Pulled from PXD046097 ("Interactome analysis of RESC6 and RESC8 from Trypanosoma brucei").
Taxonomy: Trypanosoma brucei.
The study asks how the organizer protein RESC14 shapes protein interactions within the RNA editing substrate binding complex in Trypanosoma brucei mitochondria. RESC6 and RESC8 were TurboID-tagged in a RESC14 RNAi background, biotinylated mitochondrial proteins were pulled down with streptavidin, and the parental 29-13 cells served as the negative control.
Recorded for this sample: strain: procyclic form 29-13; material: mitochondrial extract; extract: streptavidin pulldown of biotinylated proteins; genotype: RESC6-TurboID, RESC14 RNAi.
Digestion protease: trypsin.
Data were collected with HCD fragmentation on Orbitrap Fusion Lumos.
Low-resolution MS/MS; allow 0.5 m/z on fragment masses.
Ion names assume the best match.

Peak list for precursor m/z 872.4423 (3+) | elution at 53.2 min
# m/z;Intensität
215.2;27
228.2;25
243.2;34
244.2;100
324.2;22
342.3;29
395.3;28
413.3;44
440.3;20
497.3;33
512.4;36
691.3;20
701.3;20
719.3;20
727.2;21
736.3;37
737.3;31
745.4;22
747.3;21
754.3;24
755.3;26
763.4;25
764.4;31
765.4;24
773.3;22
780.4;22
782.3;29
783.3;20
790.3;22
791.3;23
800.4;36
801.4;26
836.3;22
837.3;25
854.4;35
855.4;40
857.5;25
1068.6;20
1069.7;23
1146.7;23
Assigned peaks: y2 +PK (244.2); y4 +PV (440.3); y5 +G (497.3); y8 +GM[Oxidation]V (800.4); y12 (1146.7); b2 +EL (243.2); b3 +V (342.3); b4 +A (413.3); b5 +V (512.4); b3-H2O (324.2); b4-H2O (395.3); a2 (215.2)
Candidate peptides:
* ELVAVVQSTLNGNGSSGSDGM[Oxidation]VGPVPK, 90%
Modifications: oxidation on M21
Formula: C109H183N31O41S
Matched intensity: 38%
Cleavages seen: 9 of 26
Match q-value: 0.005
Neutral mass: 2614.305 Da
Residues whose order the peaks leave open: E1-L2, V6-S15, S16-D19, G20-V22, P24-V25, P26-K27